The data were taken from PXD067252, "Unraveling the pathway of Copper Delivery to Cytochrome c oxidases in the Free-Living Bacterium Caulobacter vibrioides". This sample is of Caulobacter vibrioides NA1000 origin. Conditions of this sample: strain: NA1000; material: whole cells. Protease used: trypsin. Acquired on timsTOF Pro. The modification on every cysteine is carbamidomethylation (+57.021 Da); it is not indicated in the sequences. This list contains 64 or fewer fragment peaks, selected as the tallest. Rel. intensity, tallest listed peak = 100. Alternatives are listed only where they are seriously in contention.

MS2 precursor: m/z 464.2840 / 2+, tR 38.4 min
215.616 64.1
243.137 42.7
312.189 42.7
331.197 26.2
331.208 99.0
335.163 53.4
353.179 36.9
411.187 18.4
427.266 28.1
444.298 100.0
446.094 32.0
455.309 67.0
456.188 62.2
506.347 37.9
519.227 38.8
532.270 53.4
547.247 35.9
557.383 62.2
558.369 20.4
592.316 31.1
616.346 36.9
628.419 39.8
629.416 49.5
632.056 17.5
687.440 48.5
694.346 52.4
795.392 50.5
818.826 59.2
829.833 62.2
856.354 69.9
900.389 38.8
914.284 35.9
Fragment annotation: 331.208 y_3+, 353.179 b_4-H2O+, 427.266 y_4-NH3+, 444.298 y_4+, 557.383 y_5+, 628.419 y_6+
Proposed sequence: EGLALLGVR [confident]
Modified residues: none
Molecular formula: C41H74N12O12
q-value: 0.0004
Species: Caulobacter vibrioides
Observed mass: 926.553 Da